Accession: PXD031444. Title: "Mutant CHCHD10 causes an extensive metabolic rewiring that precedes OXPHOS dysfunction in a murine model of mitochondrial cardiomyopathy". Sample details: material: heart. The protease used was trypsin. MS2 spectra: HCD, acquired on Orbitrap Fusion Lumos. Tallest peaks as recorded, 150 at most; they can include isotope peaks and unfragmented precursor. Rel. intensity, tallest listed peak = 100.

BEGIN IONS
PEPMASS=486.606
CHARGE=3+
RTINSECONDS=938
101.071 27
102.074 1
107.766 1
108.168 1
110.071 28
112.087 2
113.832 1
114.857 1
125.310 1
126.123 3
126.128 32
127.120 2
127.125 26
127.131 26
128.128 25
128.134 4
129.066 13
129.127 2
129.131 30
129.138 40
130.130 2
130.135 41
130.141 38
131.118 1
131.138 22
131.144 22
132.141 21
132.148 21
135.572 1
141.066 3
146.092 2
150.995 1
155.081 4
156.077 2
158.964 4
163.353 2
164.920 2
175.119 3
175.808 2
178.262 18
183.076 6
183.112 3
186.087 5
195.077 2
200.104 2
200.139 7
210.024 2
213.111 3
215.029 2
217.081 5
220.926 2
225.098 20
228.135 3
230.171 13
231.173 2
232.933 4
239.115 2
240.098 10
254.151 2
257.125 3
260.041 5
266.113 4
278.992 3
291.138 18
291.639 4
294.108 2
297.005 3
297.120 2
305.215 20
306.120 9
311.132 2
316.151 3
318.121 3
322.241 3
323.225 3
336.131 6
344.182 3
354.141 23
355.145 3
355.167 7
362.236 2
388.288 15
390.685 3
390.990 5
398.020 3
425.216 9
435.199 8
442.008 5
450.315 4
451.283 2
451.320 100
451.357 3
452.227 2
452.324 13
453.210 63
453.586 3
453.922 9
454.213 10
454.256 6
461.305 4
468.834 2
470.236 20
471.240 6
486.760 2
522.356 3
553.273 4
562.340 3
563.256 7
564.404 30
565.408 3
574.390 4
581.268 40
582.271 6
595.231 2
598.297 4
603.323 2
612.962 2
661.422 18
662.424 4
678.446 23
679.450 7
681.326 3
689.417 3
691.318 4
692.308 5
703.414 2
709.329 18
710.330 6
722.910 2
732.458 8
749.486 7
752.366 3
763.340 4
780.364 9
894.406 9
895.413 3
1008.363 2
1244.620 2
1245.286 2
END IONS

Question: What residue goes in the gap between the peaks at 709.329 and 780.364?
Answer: Observed difference: 71.035. Matching residue: alanine (A). Residue mass: 71.037.

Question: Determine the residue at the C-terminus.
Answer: Lysine, symbol K.

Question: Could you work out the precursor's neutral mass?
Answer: 1456.796 Da = 3 × (m/z − 1.00728).

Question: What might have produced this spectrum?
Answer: HSEVQQANLK[+304.2071]
Confidence: high

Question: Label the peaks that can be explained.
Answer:
immonium Q: 101.071
immonium Q isotope: 102.074
immonium H: 110.071
reporter: 126.123
reporter: 126.128
reporter: 127.120
reporter: 127.125
reporter: 127.131
reporter: 128.128
reporter: 128.134
reporter: 129.127
reporter: 129.131
reporter: 129.138
reporter: 130.130
reporter: 130.135
reporter: 130.141
reporter: 131.138
reporter: 131.144
reporter: 132.141
reporter: 132.148
int. AN: 186.087
int. QA: 200.104
int. VQ-CO: 200.139
int. SE: 217.081
b2+: 225.098
int. VQ: 228.135
int. QQ: 257.125
b5++: 291.138
b5++ isotope: 291.639
tag ion: 305.215
int. SEV: 316.151
b3-H2O+: 336.131
b3+: 354.141
b3+ isotope: 355.145
b6++: 355.167
b7++: 390.685
a4+: 425.216
b4-H2O+: 435.199
y1+: 451.320
y1+ isotope: 452.324
b4+: 453.210
b4+ isotope: 454.213
a5+: 553.273
b5-H2O+: 563.256
y2+: 564.404
y2+ isotope: 565.408
b5+: 581.268
b5+ isotope: 582.271
y3-NH3+: 661.422
y3-NH3+ isotope: 662.424
y3+: 678.446
y3+ isotope: 679.450
b6-H2O+: 691.318
b6+: 709.329
b6+ isotope: 710.330
y4-NH3+: 732.458
y4+: 749.486
a7+: 752.366
b7-NH3+: 763.340
b7+: 780.364
b8+: 894.406
b8+ isotope: 895.413